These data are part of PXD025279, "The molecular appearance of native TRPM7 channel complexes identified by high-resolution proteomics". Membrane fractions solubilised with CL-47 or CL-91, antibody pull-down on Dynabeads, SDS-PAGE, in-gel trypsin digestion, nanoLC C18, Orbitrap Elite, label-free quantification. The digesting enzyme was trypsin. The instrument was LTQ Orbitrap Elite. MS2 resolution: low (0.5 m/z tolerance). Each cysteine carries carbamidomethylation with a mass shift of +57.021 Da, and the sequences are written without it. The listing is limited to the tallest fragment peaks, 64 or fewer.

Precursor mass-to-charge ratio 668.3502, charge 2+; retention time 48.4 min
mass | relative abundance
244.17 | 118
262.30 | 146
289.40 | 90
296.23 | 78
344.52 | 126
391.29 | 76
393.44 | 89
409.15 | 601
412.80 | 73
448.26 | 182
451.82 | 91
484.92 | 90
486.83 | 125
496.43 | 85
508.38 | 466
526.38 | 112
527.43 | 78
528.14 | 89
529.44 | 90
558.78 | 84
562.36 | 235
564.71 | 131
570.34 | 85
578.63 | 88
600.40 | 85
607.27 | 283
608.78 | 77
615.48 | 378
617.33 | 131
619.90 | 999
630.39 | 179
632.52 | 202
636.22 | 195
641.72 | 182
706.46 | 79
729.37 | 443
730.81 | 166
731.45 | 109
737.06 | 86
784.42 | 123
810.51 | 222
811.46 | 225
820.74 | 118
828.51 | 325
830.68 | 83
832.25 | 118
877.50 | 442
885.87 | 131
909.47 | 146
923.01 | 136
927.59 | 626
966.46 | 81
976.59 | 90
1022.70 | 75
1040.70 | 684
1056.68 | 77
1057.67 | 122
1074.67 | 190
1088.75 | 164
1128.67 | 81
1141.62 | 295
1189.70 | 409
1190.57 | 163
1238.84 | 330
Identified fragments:
* 262.30 = y2
* 409.15 = y3
* 508.38 = y4
* 607.27 = y5
* 706.46 = y6
* 820.74 = y7
* 877.50 = y8
* 1040.70 = y9
* 1141.62 = y10
* 1238.84 = y11
* 619.90 = y11++
* 296.23 = b3
* 630.39 = b6
* 729.37 = b7
* 828.51 = b8
* 927.59 = b9
* 1074.67 = b10
* 1189.70 = b11
* 244.17 = y2-H2O
* 391.29 = y3-H2O
* 1022.70 = y9-H2O
* 810.51 = b8-H2O
* 811.46 = b8-NH3
* 909.47 = b9-H2O
* 1056.68 = b10-H2O
* 1057.67 = b10-NH3
* 1190.57 = b11 13C
Match: PPTYGNVVVFDK - 99%
Modifications: none
Theoretical neutral mass: 1334.6871 Da
Intensity explained: 63%
Protein's organism: Rattus norvegicus
Order not shown by the fragments: none